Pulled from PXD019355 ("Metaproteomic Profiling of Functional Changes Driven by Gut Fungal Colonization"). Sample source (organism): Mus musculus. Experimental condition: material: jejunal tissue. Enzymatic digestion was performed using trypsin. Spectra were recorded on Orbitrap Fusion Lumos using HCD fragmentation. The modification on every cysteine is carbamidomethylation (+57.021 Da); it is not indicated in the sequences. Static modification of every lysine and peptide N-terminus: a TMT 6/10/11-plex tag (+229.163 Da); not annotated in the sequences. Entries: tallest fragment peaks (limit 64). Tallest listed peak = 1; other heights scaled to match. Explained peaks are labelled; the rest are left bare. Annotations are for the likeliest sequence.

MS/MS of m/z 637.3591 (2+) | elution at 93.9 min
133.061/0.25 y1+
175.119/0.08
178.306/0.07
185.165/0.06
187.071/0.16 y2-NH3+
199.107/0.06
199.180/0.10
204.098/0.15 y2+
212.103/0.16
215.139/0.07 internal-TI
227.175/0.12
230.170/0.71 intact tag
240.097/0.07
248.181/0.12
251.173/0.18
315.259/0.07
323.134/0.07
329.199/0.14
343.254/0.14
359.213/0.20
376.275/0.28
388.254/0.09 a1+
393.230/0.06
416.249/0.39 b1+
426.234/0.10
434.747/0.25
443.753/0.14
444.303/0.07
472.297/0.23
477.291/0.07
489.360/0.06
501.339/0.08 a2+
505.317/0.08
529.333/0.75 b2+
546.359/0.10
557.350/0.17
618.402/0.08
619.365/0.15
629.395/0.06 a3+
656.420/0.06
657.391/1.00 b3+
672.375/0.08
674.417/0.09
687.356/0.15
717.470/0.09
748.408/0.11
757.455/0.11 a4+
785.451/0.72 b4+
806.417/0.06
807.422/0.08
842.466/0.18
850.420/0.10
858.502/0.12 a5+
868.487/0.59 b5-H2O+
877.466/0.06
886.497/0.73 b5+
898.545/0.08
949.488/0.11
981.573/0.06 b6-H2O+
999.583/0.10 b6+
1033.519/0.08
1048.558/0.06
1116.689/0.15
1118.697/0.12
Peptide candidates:
#1 WIQQTIAAN - 99%
PTMs: only the fixed ones
Chemical formula: C55[13C]4H93N14[15N]O16
Theoretical neutral mass: 1272.7029 Da
Error: +0.6 ppm
Explained intensity: 54%
Bonds covered: 8 of 8
Order not fixed by the main ion series: none